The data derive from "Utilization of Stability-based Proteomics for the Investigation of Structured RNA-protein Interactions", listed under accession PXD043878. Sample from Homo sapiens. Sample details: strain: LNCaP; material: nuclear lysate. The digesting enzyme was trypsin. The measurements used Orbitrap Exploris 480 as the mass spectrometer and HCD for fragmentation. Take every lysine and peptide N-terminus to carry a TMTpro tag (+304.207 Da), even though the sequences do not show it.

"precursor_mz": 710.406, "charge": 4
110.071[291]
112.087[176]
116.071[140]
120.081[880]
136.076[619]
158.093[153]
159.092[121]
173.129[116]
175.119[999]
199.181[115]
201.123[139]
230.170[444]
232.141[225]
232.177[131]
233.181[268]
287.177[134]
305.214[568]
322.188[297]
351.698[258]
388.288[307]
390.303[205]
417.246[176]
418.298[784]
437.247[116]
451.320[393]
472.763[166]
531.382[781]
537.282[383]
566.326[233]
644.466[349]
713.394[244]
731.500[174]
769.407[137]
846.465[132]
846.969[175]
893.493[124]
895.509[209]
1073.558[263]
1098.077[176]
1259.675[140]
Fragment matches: 175.119 = y1, 417.246 = y3, 287.177 = y4^2+, 351.698 = y5^2+, 472.763 = y7^2+, 1073.558 = y8, 537.282 = y8^2+, 846.465 = y11^2+, 1098.077 = y16^2+, 418.298 = b1, 531.382 = b2, 644.466 = b3, 731.500 = b4, 158.093 = y1-17, 390.303 = a1, 173.129 = internal-LS-28, 201.123 = internal-LS, 112.087 = imm(R-17), 305.214 = cleaved tag, 846.969 = y11^2+ isotope
Candidate sequences:
1. LLLSTSLDAKDELEERLER (almost certain, 99%)
Modifications: only the fixed ones; Molecular formula: C111[13C]14H214N28[15N]4O41; Theoretical neutral mass: 2837.5995 Da; Explained intensity: 54%; Backbone bonds with an ion: 11 of 18; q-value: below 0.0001